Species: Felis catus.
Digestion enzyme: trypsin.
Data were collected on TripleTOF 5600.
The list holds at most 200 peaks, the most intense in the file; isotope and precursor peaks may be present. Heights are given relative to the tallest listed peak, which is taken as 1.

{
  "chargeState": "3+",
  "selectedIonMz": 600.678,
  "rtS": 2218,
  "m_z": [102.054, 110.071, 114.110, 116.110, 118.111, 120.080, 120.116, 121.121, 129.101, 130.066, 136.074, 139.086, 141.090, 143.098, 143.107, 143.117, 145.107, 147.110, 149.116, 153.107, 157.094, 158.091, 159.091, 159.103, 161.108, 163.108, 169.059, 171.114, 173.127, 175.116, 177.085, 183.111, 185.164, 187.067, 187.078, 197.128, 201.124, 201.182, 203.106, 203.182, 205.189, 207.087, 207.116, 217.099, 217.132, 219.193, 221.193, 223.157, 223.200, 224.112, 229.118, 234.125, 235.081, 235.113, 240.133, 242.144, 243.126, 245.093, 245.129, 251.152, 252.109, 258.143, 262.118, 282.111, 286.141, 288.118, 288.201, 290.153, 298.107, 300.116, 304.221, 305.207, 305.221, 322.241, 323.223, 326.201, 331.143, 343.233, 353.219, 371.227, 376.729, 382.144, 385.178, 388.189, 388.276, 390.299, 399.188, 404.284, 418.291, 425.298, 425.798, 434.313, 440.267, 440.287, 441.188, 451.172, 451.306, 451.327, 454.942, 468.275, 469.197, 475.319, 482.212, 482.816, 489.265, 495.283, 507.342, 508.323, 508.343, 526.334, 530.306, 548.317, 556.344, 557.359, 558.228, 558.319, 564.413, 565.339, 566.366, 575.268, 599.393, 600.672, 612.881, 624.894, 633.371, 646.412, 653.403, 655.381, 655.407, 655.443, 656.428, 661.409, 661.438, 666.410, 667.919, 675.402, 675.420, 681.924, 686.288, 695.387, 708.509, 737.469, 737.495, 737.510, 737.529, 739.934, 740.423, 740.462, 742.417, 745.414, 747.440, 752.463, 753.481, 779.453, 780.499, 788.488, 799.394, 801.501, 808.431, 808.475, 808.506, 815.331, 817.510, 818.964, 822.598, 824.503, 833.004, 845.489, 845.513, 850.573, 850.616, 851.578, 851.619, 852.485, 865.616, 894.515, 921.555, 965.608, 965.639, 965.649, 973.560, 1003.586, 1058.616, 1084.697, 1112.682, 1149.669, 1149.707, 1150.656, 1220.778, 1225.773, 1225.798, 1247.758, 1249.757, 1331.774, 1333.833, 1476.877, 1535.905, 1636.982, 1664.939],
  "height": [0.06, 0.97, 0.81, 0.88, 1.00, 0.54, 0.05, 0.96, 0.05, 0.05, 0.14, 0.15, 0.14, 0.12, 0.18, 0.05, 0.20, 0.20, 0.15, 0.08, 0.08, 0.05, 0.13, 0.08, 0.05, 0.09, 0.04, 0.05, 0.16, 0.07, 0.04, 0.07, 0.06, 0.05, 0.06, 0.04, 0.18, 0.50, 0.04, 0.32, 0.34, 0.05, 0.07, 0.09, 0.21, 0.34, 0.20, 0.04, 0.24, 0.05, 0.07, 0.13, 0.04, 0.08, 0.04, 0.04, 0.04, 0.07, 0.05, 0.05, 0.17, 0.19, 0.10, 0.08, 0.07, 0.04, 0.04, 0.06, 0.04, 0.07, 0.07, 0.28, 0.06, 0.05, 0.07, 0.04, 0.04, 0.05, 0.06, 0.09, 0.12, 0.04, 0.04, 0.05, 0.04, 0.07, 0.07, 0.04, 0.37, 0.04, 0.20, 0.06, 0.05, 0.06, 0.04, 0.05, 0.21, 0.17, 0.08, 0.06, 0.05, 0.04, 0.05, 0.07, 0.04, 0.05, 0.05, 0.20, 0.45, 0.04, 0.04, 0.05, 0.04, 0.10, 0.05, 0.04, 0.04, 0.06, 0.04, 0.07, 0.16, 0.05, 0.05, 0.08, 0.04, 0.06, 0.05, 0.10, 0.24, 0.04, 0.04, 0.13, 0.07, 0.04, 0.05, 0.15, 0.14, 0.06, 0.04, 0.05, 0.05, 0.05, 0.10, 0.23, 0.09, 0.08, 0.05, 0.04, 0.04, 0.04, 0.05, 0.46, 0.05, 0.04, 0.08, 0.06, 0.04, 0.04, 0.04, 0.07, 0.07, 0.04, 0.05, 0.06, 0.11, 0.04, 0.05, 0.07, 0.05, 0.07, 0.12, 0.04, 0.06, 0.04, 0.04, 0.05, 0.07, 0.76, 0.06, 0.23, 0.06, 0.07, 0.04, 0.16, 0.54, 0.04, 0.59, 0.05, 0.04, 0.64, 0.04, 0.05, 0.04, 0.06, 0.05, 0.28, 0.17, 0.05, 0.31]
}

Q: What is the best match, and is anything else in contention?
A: [iTRAQ8plex]-LK[iTRAQ8plex]DFLHNFSA (confident)

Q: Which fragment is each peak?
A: 177.085 y2, 575.268 y5, 418.291 b1, 425.798 b2(2+), 965.639 b3, 1112.682 b4, 1225.773 b5, 681.924 b6(2+), 1476.877 b7, 558.228 y5-NH3, 390.299 a1, 822.598 a2, 1084.697 a4, 110.071 immonium H, 114.110 tag reporter, 116.110 tag reporter, 118.111 tag reporter, 120.116 tag reporter, 121.121 tag reporter

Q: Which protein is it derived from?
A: GP-PDE domain-containing protein (GDPD1, A0ABI7Z857), residues 305 to 314.